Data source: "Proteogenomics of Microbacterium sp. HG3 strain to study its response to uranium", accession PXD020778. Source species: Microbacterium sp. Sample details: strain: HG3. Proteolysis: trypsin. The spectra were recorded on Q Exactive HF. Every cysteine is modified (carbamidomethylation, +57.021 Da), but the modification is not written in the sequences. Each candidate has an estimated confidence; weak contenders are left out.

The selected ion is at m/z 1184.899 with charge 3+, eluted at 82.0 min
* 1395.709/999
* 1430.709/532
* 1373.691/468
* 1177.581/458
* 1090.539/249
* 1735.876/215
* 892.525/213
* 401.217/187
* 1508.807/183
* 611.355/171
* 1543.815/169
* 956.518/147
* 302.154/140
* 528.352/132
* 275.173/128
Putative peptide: FTAAMAAVEATDPM[+15.9949]RDDTVLGPVSSETAAENLQK
Confidence: 35%
Alternatives: FTAAM[+15.9949]AAVEATDPMRDDTVLGPVSSETAAENLQK (confidence 25%)
What each peak is (top candidate): 275.173 is y(2), 302.154 is b(3)-H2O, 1090.539 is y(10), 1177.581 is y(11), 1373.691 is y(13), 1430.709 is y(14), 1543.815 is y(15)